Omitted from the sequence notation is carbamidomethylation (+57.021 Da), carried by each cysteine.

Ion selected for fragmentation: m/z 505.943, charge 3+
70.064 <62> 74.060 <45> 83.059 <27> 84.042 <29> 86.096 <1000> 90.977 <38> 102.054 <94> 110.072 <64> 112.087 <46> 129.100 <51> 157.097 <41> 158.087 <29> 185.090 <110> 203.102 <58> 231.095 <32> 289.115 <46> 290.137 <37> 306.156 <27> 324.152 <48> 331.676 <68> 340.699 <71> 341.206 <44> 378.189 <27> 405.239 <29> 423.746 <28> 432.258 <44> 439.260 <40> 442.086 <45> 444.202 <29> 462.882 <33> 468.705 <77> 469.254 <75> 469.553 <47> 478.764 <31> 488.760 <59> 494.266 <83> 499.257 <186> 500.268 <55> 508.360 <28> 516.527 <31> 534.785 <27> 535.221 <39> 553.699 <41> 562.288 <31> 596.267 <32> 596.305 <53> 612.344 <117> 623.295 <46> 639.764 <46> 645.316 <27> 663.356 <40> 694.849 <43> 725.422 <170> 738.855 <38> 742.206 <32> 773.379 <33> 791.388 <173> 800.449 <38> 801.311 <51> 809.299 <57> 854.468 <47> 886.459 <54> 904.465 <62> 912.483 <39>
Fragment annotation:
  74.060 imm(T)
  86.096 imm(L/I)
  102.054 imm(E)
  112.087 imm(R-NH3)
  203.102 ET-CO internal
  231.095 ET internal
  331.676 y6++
  432.258 y4
  469.254 b8-H2O++
  499.257 b4
  500.268 prec-NH3+++
  612.344 b5
  645.316 y6-NH3
  725.422 b6
  773.379 y7-H2O
  791.388 y7
  854.468 b7
  886.459 y8-H2O
  904.465 y8
ID: RLDNLLETESLGR [very likely]
Modifications: none
Share of listed intensity explained: 55%
Neutral mass: 1514.807 Da

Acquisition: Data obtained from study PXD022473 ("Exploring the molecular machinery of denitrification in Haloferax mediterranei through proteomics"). Origin (species): Haloferax mediterranei ATCC 33500. Sample conditions: strain: R-4 (ATCC 33500); material: membrane fraction (detergent micelles); genotype: wild type; treatment: anaerobic with 50 mM nitrate (denitrifying); time: 6 days anaerobic incubation; medium: 20% salt water with 0.5% yeast extract; extract: Triton X-100 solubilised membrane proteins; method: reversed-phase peptide LC, positive ESI QTOF, Auto MS/MS. The peptides result from digestion with trypsin. The method of fragmentation was CID.